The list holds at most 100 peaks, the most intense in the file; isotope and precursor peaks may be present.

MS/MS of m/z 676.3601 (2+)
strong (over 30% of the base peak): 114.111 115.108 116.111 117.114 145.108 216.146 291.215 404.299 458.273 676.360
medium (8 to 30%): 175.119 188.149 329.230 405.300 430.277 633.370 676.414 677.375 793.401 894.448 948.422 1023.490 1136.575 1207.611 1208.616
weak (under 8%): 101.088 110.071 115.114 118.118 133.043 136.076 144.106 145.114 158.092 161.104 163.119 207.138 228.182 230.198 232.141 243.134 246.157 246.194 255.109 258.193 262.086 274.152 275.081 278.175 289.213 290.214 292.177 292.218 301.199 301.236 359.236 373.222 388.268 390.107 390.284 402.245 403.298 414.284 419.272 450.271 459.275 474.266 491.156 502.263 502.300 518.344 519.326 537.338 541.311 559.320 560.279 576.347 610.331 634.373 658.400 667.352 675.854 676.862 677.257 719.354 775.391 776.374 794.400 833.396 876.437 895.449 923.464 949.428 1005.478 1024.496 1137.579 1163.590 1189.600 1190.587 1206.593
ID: [iTRAQ4plex]-ALETC[Carbamidomethyl]GGDLK[iTRAQ4plex]
How sure: secure
Modifications: an iTRAQ 4-plex tag on the N-terminus, carbamidomethylation on C5 and an iTRAQ 4-plex tag on K10 | Chemical formula: C51[13C]6H98N14[15N]2O19S | Theoretical neutral mass: 1350.7057 Da | Precursor mass error: -0.0 ppm | Matched intensity: 80% | Bond coverage: 9 of 9
Peak labels: reporter at 114.111; reporter at 115.108; reporter at 115.114; reporter at 116.111; reporter at 117.114; reporter isotope at 118.118; immonium C(cam) at 133.043; intact tag at 145.108; a1 at 188.149; b1 at 216.146; int(LE) at 243.134; int(TC[Carbamidomethyl]) at 262.086; int(C[Carbamidomethyl]GG) at 275.081; y1 at 291.215; y1 isotope at 292.218; a2 at 301.236; b2 at 329.230; int(C[Carbamidomethyl]GGD) at 390.107; y2 at 404.299; y2 isotope at 405.300; a3 at 430.277; b3 at 458.273; b3 isotope at 459.275; y3-NH3 at 502.300; y3 at 519.326; b4-H2O at 541.311; b4 at 559.320; y9-NH3^2 at 560.279; y4 at 576.347; y5 at 633.370; y5 isotope at 634.373; precursor-H2O^2 at 667.352; precursor^2 at 676.360; precursor^2 isotope at 676.862; b5 at 719.354; y6-H2O at 775.391; b6 at 776.374; y6 at 793.401; y6 isotope at 794.400; b7 at 833.396; y7-H2O at 876.437; y7 at 894.448; y7 isotope at 895.449; b8 at 948.422; b8 isotope at 949.428; y8-H2O at 1005.478; y8 at 1023.490; y8 isotope at 1024.496; y9 at 1136.575; y9 isotope at 1137.579

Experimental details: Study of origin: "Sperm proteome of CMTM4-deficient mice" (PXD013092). Source organism: Mus musculus. Conditions of this sample: material: sperm; itraq mix: Cmtm4 knockout and wild type. The sample was digested using trypsin. MS used: Q Exactive.